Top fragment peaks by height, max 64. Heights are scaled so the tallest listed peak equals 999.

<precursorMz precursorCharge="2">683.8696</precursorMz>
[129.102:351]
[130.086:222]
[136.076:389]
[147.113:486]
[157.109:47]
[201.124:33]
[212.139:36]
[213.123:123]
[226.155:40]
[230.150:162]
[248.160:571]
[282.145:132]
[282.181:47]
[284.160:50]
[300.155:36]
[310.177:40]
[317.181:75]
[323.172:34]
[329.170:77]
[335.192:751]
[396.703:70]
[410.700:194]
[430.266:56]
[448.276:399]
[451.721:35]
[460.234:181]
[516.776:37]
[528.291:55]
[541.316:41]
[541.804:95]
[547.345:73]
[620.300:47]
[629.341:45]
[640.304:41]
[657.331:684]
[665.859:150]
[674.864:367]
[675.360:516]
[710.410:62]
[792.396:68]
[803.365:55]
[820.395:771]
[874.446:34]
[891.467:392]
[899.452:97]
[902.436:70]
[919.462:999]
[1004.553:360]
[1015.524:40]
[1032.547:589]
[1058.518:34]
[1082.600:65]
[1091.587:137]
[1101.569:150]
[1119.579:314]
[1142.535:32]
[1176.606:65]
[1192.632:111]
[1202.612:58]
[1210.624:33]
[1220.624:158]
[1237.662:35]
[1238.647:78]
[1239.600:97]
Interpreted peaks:
147.113  y1
248.160  y2
335.192  y3
448.276  y4
547.345  y5
710.410  y6
1210.624  y11
528.291  b5
657.331  b6
329.170  b6²⁺
820.395  b7
410.700  b7²⁺
919.462  b8
460.234  b8²⁺
1032.547  b9
516.776  b9²⁺
1119.579  b10
1220.624  b11
129.102  y1-H2O
130.086  y1-NH3
230.150  y2-H2O
317.181  y3-H2O
430.266  y4-H2O
640.304  b6-NH3
803.365  b7-NH3
902.436  b8-NH3
451.721  b8-NH3²⁺
1015.524  b9-NH3
1101.569  b10-H2O
1202.612  b11-H2O
629.341  a6
792.396  a7
891.467  a8
1004.553  a9
1091.587  a10
1192.632  a11
674.864  precursor-H2O²⁺
675.360  precursor-NH3²⁺
201.124  int. LS
136.076  imm. Y
Call: RLSGNEYVLSTK
Confidence in the match: 0.99
Calculated monoisotopic mass: 1365.7252 Da; Order not fixed by the main ion series: L2-N5

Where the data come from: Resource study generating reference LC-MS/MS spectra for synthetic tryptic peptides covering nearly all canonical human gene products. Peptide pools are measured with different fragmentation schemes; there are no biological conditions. Conditions of this sample: run type: standard. Method used for fragmentation: HCD. These are synthetic peptides, not a digest.